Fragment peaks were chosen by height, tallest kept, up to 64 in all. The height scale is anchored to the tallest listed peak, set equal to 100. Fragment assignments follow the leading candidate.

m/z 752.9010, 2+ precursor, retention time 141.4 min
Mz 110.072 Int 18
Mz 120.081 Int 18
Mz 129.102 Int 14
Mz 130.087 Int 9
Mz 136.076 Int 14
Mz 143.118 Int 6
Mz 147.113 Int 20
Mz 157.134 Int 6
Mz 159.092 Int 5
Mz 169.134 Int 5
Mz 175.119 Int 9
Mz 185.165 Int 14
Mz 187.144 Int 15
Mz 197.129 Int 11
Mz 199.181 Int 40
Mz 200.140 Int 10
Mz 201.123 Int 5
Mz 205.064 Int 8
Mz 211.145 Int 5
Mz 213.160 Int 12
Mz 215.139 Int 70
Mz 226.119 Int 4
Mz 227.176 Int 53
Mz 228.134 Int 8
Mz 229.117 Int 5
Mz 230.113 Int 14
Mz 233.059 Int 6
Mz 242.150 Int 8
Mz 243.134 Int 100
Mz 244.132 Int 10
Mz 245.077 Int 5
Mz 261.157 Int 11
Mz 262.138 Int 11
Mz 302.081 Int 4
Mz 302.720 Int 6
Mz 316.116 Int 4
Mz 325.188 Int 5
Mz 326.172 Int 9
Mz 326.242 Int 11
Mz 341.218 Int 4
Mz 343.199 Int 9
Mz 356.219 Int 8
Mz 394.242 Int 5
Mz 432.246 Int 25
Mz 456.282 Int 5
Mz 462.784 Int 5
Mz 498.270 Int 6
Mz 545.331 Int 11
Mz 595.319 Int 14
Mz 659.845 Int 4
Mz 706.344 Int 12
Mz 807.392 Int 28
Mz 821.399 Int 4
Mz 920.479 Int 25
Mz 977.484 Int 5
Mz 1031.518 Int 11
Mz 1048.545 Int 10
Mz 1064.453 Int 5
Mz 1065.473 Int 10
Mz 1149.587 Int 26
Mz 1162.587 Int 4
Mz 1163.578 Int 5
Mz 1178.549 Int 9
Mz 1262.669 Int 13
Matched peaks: -
Ranked matches: no peptide assigned

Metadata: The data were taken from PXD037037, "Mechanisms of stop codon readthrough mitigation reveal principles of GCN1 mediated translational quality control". Organisms in this study: Caenorhabditis elegans and Homo sapiens. Enzyme used for proteolysis: trypsin. Peptides were fragmented with HCD and the spectra were recorded on Q Exactive HF.